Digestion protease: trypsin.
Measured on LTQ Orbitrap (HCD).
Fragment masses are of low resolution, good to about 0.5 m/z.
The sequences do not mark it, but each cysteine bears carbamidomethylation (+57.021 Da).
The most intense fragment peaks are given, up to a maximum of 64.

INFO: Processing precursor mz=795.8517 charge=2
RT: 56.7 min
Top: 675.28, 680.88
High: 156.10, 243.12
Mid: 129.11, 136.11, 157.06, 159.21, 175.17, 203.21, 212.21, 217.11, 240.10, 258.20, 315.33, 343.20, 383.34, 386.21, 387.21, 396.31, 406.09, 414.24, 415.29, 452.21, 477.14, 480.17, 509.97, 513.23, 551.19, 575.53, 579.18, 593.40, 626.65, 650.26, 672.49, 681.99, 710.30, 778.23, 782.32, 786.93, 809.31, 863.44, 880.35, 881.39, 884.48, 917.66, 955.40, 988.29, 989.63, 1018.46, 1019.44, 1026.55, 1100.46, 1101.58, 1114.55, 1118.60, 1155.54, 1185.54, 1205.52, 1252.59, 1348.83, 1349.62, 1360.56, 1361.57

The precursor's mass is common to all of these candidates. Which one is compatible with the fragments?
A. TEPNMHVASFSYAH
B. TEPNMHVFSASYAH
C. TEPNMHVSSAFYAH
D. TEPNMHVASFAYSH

Option D.

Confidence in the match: very high, 99%
Peak identities: 156.10 = y1 | 243.12 = y2 | 406.09 = y3 | 477.14 = y4 | 782.32 = y7 | 881.39 = y8 | 1018.46 = y9 | 509.97 = y9^2 | 575.53 = y10^2 | 1360.56 = y12 | 680.88 = y12^2 | 710.30 = b6 | 809.31 = b7 | 880.35 = b8 | 1114.55 = b10 | 1185.54 = b11 | 593.40 = b11^2 | 675.28 = b12^2 | 203.21 = a2 | 414.24 = a4 | 863.44 = y8-18 or b8-17 | 786.93 = prec-18^2 | 136.11 = immonium Y | 1019.44 = y9+i